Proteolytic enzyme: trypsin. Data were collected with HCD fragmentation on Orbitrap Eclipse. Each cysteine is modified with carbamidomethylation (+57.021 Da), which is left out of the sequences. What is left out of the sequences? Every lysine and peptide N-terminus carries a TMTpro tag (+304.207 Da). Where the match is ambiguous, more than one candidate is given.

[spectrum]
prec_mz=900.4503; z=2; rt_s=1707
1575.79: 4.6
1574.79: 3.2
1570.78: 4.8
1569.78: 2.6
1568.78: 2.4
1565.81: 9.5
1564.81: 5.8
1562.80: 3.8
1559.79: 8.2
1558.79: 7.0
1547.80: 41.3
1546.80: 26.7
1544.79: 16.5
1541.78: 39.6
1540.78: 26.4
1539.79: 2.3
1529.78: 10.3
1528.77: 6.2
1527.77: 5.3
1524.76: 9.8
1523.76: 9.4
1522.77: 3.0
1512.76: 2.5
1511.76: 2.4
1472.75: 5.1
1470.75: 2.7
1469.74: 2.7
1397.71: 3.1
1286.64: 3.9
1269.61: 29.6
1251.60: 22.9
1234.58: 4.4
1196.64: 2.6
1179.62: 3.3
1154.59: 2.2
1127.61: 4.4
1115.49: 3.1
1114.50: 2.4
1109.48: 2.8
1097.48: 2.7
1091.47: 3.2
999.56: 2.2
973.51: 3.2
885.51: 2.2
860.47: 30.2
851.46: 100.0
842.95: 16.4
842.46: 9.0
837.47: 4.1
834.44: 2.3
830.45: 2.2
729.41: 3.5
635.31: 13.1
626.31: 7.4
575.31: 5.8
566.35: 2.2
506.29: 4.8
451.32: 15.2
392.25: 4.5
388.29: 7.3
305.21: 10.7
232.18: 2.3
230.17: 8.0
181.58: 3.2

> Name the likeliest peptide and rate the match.
SNS(ph)QNRYDK
Confidence in the match: 99%

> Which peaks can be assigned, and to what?
851.46 -> precursor-H3PO4²⁺; 1251.60 -> b8-H3PO4; 451.32 -> y1; 305.21 -> cleaved tag; 626.31 -> b8-H3PO4²⁺; 575.31 -> b3-H3PO4; 506.29 -> b2; 392.25 -> b1; 1127.61 -> y6; 729.41 -> y3; 973.51 -> b6-H3PO4; 1196.64 -> y7-H3PO4; 566.35 -> y2; 885.51 -> y4; 999.56 -> y5

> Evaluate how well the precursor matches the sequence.
With a calculated m/z of 900.4503, the error comes to 0.0 ppm.

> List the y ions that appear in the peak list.
y1, y2, y3, y4, y5 and y6.

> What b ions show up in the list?
b1 and b2.

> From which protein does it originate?
Metacaspase-3 (MCA3, Q8ILT4), residues 946 to 954.